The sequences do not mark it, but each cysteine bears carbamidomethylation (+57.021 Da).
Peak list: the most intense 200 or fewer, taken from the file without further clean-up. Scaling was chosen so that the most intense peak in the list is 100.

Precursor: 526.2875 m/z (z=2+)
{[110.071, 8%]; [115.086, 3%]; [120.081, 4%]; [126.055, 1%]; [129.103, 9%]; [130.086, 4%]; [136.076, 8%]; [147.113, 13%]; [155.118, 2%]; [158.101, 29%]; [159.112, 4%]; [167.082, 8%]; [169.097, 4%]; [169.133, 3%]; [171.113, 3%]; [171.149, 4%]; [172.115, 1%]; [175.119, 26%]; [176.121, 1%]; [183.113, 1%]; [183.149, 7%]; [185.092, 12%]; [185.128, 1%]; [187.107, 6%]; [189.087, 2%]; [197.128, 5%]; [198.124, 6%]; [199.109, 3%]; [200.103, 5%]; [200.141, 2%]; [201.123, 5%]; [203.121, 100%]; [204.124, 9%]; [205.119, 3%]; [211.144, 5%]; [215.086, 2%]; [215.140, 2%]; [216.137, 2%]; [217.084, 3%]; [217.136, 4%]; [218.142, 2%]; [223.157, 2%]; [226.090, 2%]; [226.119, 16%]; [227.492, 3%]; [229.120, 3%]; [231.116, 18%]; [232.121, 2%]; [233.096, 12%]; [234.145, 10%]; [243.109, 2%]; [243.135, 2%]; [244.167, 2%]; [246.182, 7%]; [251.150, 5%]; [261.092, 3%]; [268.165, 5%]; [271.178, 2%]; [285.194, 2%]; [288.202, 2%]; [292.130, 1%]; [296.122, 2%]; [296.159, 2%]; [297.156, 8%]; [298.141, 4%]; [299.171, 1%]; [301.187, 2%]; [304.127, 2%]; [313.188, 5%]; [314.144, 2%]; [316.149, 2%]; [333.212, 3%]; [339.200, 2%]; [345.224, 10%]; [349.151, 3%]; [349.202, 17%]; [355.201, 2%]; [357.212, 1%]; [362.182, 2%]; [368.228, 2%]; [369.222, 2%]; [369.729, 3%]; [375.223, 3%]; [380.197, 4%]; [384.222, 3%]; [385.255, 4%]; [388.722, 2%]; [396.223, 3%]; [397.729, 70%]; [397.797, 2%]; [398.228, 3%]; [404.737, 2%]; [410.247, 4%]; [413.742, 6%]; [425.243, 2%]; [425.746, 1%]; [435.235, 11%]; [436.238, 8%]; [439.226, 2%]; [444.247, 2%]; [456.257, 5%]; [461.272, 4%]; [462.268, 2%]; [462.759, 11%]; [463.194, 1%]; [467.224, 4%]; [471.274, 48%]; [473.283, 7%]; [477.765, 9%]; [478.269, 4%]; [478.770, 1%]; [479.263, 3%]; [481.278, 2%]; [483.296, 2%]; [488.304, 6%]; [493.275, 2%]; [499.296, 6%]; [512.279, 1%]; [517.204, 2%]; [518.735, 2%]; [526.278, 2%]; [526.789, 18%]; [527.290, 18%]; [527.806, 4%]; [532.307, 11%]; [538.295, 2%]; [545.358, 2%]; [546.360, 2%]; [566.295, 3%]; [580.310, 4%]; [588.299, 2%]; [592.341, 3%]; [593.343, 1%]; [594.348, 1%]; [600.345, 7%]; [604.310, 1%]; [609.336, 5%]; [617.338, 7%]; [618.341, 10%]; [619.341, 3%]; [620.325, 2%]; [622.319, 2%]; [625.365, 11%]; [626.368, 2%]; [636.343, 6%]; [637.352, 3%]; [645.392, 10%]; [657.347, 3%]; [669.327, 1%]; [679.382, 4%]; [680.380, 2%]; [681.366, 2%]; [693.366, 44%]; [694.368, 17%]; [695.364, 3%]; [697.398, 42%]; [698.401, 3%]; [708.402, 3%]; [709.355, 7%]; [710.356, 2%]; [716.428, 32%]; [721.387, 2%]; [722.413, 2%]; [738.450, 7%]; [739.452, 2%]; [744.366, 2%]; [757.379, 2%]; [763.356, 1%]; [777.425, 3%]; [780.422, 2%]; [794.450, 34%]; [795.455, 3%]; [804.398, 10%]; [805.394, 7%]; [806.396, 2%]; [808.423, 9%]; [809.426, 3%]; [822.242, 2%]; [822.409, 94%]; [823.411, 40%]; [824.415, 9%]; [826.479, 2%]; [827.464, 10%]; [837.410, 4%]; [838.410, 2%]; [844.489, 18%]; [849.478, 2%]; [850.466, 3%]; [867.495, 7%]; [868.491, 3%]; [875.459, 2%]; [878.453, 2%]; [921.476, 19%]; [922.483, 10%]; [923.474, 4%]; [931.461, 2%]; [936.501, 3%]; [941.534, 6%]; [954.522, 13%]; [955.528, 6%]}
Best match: KEPLPENPK 0.70 or KEPPLENPK 0.05
Ion assignments (first sequence):
129.103  y1-H2O
130.086  y1-NH3
147.113  y1
244.167  y2
349.202  y6++
355.201  b3
388.722  y7-H2O++
397.729  y7++
398.228  y7++ iso1
566.295  y5-H2O
679.382  y6-H2O
680.380  y6-H2O iso1
697.398  y6
698.401  y6 iso1
777.425  y7-NH3
794.450  y7
795.455  y7 iso1
808.423  b7
809.426  b7 iso1

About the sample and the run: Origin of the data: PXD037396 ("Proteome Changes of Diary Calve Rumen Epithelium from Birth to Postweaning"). The sample was taken from Bos taurus. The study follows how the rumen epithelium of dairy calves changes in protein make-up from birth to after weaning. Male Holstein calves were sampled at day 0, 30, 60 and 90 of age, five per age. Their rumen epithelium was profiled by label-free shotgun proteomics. Sample conditions: strain: Holstein; material: rumen epithelium. Peptides were produced with trypsin as the protease. The mass spectrometer used was Q Exactive HF, with HCD as the fragmentation method.